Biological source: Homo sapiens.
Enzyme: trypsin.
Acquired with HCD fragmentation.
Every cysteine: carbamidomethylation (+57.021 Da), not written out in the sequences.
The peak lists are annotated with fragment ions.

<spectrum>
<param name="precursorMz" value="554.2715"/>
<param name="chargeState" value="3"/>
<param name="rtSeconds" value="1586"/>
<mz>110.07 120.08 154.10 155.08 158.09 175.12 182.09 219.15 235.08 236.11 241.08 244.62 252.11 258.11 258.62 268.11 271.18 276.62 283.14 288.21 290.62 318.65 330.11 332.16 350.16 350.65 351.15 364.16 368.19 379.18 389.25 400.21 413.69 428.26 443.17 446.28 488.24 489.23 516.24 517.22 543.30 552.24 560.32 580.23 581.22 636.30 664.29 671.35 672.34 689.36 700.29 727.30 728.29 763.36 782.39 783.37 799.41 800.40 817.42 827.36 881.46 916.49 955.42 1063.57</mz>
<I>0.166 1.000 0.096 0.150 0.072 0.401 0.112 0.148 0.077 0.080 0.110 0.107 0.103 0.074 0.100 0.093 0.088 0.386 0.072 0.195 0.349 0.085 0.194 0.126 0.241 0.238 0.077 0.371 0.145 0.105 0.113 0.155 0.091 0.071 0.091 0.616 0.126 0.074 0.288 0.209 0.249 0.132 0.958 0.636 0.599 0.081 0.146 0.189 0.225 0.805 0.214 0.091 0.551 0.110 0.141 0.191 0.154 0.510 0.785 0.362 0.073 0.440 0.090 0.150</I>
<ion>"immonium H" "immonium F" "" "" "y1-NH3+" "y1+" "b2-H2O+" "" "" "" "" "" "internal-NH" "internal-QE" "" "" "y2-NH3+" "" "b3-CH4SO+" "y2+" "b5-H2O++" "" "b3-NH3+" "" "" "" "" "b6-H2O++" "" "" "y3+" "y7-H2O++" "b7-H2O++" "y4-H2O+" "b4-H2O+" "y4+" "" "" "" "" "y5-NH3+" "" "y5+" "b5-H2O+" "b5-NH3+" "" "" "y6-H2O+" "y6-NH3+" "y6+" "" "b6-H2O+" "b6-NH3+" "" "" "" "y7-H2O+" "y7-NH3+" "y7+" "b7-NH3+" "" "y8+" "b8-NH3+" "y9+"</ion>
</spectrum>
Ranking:
- QAM[+15.9949]NHFVQENGTLR (confidence 0.99)
Chemical formula: C69H109N23O23S
Mass error: +8.4 ppm
Species: Homo sapiens
Order not fixed by the main ion series: Q1-H5